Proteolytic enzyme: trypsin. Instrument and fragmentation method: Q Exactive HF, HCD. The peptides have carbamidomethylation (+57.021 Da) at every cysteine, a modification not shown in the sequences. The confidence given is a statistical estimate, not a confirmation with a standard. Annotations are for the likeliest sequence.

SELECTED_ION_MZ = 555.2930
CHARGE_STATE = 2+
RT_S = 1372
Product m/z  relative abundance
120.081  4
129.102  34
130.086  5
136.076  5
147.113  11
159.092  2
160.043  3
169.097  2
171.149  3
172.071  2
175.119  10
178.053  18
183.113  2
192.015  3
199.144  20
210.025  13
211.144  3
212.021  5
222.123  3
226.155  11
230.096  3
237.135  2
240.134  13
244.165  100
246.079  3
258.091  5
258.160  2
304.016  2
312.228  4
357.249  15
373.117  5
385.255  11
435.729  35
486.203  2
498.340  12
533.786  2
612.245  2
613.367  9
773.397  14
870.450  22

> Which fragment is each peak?
y1 175.12; y3 385.26; y4 498.34; y5 613.37; y6 773.40; y7 870.45; y7^2 435.73; b2 240.13; b5 612.25; b2-H2O 222.12; internal-PCD 373.12; internal-PCDL 486.20

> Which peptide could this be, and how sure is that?
(pyro)-QKPCDLPLR (confidence 0.99)

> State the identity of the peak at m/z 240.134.
m/z 240.134, ion b2, the first 2 residues (QK), charge 1+.

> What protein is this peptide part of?
Insulin-like growth factor 2 mRNA-binding protein 3 (IGF2BP3, O00425), residues 191 to 199.